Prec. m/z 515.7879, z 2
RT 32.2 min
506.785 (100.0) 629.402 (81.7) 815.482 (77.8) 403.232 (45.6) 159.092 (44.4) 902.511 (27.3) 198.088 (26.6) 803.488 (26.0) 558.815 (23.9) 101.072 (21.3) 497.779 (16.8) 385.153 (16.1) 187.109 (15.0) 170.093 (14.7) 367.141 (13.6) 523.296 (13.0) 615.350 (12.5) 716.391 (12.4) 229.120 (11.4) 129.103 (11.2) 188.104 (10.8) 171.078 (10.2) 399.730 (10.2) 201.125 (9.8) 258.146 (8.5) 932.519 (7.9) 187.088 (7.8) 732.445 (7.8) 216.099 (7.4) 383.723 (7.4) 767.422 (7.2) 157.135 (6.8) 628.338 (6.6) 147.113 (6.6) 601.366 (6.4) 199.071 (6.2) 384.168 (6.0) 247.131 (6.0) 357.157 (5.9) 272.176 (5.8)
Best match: QSWLIRVE
Confidence in the match: 99%
Modifications: none
Molecular formula: C47H75N13O13
Error: +0.5 ppm
Intensity explained: 67%
Bond coverage: 5 of 7
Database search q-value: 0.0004
Peak labels: 101.072 = a1 | 159.092 = immonium W | 188.104 = a2 | 198.088 = b2-H2O | 199.071 = b2-NH3 | 216.099 = b2 | 229.120 = y2-H2O | 247.131 = y2 | 383.723 = b6-H2O 2+ | 384.168 = b3-H2O | 385.153 = b3-NH3 | 399.730 = y6-NH3 2+ | 403.232 = y3 | 506.785 = precursor-H2O 2+ | 629.402 = y5 | 767.422 = b6-NH3 | 815.482 = y6 | 902.511 = y7

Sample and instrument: Taxon: Desulfofundulus sp. TPOSR. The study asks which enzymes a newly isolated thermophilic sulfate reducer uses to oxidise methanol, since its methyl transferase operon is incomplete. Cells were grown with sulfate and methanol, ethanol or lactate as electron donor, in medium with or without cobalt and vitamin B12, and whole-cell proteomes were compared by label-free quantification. Sample details: strain: TPOSR (DSM 110707); genome: GCF_011393055.1; material: cells; treatment: lactate (20 mM) as electron donor; time: mid-exponential phase. Digestion protease: trypsin. Mass spectrometer: Orbitrap Exploris 480. Fragmentation method: HCD.